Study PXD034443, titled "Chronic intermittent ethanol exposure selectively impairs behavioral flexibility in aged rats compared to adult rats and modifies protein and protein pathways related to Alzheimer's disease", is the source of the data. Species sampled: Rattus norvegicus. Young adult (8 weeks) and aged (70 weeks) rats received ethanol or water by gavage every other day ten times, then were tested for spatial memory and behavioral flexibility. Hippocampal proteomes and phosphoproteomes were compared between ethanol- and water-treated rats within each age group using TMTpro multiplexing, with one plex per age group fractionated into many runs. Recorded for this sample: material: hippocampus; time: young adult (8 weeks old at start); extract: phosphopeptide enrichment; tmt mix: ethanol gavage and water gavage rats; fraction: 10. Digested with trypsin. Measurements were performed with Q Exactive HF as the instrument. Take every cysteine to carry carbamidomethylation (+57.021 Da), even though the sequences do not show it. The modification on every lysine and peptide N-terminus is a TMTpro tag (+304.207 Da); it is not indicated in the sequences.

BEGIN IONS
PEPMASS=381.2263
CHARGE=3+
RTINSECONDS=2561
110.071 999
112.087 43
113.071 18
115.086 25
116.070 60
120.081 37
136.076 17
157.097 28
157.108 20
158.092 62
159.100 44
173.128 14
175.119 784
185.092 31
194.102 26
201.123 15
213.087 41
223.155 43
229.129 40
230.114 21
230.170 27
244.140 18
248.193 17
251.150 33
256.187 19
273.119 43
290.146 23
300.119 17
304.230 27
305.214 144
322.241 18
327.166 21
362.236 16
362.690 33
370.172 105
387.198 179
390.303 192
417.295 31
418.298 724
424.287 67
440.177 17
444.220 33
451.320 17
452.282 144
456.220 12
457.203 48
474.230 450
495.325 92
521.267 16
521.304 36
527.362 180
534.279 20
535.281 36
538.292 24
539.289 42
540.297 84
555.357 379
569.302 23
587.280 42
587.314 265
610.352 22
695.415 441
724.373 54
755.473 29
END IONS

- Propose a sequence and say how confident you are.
    LHISPDR (prob. 0.99)

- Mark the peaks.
  110.07 (imm H); 112.09 (imm R-17); 157.10 (internal SP-28); 157.11 (y1-18); 158.09 (y1-17); 173.13 (internal IS-28); 175.12 (y1); 185.09 (internal SP); 194.10 (y3^2+); 201.12 (internal IS); 213.09 (internal PD); 223.16 (internal HI-28); 251.15 (internal HI); 273.12 (y2-17); 290.15 (y2); 300.12 (internal SPD); 305.21 (whole tag); 362.69 (y6^2+); 370.17 (y3-17); 387.20 (y3); 390.30 (a1); 418.30 (b1); 456.22 (y4-18); 457.20 (y4-17); 474.23 (y4); 527.36 (a2); 555.36 (b2); 569.30 (y5-18); 587.31 (y5); 724.37 (y6); 755.47 (b4)

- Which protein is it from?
  Macrophage migration inhibitory factor (Mif, P30904), residues 88 to 94 (shared; other genes: 2).

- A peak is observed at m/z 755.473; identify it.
  What appears at m/z 755.473 is b4, namely the first 4 residues (LHIS), charge 1+.

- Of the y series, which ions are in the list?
  y1, y2, y3, y4, y5 and y6.